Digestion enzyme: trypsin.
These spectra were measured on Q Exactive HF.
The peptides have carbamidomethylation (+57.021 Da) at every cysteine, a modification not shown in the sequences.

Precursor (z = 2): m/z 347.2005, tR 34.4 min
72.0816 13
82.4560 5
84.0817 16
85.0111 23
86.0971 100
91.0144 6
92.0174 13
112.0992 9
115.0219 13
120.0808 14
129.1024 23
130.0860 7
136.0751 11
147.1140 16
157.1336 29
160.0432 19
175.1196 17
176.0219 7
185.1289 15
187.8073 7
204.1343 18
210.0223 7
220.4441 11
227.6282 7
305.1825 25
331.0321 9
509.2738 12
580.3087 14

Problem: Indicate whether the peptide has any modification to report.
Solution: None.

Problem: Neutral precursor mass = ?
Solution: By the relation M = (m/z − 1.00728) × 2, M is 692.386 Da.

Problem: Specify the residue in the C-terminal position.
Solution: Residue: lysine (K).

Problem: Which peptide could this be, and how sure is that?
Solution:
#1 LAGFTGK - secure

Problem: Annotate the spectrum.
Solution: 86.0971 (imm L/I), 157.1336 (a2), 305.1825 (y3), 129.1024 (y1-H2O), 204.1343 (y2), 147.1140 (y1), 84.0817 (imm K-NH3), 185.1289 (b2), 120.0808 (imm F), 580.3087 (y6), 509.2738 (y5), 130.0860 (y1-NH3)

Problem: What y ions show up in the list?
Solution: y1, y2, y3, y5 and y6.